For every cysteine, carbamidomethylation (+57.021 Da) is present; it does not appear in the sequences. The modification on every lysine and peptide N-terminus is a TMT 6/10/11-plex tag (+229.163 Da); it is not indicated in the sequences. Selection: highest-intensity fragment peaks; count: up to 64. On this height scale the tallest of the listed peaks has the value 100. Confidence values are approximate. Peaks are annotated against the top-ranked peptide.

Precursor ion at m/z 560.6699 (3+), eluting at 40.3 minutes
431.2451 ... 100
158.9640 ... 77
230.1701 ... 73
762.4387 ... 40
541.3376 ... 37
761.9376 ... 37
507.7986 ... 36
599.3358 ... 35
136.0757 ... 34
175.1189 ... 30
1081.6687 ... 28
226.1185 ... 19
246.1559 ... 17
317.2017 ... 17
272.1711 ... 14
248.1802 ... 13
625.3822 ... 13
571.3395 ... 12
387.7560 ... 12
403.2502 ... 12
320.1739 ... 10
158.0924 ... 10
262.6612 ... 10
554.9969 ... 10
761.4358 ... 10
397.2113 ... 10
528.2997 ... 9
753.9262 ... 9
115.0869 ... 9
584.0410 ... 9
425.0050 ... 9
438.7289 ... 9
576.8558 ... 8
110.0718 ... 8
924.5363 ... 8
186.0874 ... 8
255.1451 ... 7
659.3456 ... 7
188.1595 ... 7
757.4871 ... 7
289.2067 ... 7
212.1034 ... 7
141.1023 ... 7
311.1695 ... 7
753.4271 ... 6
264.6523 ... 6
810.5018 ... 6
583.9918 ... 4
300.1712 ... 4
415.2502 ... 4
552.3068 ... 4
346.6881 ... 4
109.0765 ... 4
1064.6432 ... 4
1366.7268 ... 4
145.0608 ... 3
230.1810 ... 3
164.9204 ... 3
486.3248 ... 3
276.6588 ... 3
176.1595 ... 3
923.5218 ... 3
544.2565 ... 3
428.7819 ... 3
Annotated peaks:
175.1189 y1 +R
272.1711 y2 +P
757.4871 y4 +QK
428.7819 y5²⁺ +V
1081.6687 y7 +PQ
541.3376 y7²⁺
576.8558 y8²⁺ +A
625.3822 y9²⁺ +P
317.2017 b1 +S
431.2451 b2 +N
528.2997 b3 +P
599.3358 b4 +A
923.5218 b7 +PQV
158.0924 y1-NH3
255.1451 y2-NH3
1064.6432 y7-NH3
289.2067 a1
403.2502 a2
571.3395 a4
554.9969 parent-NH3³⁺
810.5018 int PQVQK
230.1701 tag ion
Ranked matches:
1. SNPAPQVQKPR (confidence 99%)
Modifications: only the fixed ones | Theoretical neutral mass: 1678.9884 Da | Precursor error: -0.3 ppm | Neutral mass: 1678.988 Da | Cleavage: one end was not made by the enzyme | Order not fixed by the main ion series: P5-Q6, Q8-K9

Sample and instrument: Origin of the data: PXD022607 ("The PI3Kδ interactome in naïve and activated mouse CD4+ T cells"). The origin of the sample is Mus musculus. The enzyme used for digestion was trypsin. These are HCD spectra acquired on Q Exactive Plus.